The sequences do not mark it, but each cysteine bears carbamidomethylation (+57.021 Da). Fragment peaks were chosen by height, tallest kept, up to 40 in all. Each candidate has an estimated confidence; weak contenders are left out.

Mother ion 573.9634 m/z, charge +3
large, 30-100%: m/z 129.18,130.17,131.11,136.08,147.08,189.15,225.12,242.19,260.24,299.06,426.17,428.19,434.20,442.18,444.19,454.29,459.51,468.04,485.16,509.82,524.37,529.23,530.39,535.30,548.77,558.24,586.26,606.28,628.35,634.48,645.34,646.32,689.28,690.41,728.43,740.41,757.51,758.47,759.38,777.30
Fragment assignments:
147.08 y1 +K
260.24 y2 +I
645.34 y5 +QEK
758.47 y6 +L
689.28 y12++
242.19 b2 +LQ
646.32 b6 or y11++
Assignment: LQTSESSDNLQEKIK 99%
Calculated mass: 1718.8687 Da
Share of listed intensity explained: 19%
Backbone bonds with an ion: 6 of 14
Organism: Trichodesmium erythraeum
Order not fixed by the main ion series: L1-Q2, S4-N9, Q11-K13

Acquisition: Sample from Trichodesmium erythraeum IMS101. Sample conditions: strain: IMS101. For digestion, trypsin was used. The measurements were made on Orbitrap Fusion. MS2 resolution: low (0.5 m/z tolerance).